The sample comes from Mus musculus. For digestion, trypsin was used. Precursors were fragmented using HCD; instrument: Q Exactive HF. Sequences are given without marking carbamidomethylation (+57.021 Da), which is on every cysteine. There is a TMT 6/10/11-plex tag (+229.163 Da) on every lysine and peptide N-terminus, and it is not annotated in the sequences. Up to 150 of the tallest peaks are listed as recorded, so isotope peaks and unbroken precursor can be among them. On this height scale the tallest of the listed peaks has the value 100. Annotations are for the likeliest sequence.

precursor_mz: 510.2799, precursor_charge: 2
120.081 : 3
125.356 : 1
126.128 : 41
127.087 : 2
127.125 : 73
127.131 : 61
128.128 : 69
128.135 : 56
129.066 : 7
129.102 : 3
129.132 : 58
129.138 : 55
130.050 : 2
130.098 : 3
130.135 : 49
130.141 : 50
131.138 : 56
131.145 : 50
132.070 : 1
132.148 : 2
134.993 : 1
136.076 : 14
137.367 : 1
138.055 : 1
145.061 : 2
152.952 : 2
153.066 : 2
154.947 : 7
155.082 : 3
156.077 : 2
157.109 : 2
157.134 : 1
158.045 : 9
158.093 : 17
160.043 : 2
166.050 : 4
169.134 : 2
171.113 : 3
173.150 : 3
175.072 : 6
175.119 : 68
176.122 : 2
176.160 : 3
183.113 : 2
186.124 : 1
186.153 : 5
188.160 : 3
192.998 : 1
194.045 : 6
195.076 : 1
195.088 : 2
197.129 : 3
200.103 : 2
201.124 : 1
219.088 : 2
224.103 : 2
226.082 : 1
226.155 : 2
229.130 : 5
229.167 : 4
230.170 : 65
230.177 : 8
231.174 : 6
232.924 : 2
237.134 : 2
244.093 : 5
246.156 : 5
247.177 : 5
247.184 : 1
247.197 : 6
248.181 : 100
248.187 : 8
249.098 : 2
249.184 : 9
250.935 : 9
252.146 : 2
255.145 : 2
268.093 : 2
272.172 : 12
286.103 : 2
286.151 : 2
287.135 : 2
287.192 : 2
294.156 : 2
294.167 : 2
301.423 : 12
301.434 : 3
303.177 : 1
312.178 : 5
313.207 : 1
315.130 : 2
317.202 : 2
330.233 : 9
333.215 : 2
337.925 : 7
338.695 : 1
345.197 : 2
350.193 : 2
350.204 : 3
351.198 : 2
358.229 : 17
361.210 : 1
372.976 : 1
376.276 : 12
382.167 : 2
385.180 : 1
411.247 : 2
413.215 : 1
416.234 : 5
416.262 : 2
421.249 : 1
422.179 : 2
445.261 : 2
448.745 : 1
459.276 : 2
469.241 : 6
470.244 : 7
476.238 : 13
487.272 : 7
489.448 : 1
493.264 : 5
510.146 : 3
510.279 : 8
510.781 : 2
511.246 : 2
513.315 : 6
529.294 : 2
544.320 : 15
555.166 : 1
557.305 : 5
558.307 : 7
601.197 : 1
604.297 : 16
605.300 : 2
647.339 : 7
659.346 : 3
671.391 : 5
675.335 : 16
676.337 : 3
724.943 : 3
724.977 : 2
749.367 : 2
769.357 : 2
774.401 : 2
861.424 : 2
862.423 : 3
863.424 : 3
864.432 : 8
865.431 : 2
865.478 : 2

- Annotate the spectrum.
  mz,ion
175.119,y_1 +R
246.156,y_2 +A
416.262,y_4 +AV
544.320,y_5 +Q
659.346,y_6 +D
361.210,b_1 +M
476.238,b_2 +D
604.297,b_3 +Q
675.335,b_4 +A
774.401,b_5 +V
157.109,y_1-H2O
158.093,y_1-NH3
229.130,y_2-NH3
333.215,a_1
647.339,a_4
510.279,prec++
315.130,internal DQA
230.170,whole tag
126.128,tag reporter
127.125,tag reporter
127.131,tag reporter
128.128,tag reporter
128.135,tag reporter
129.132,tag reporter
129.138,tag reporter
130.135,tag reporter
130.141,tag reporter
131.138,tag reporter
131.145,tag reporter
132.148,tag reporter 13C
176.122,y_1 13C
231.174,whole tag 13C
510.781,prec++ 13C
605.300,b_3 13C
676.337,b_4 13C

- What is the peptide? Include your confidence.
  {"MDQAVAR": 0.99}

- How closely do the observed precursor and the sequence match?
  Theory gives m/z 510.2789; the error is then +2.0 ppm.

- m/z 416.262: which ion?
  m/z 416.262: y_4, the last 4 residues (AVAR), charge 1+.

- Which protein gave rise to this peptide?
  Coiled-coil alpha-helical rod protein 1 (Cchcr1, Q8K2I2), residues 450 to 456.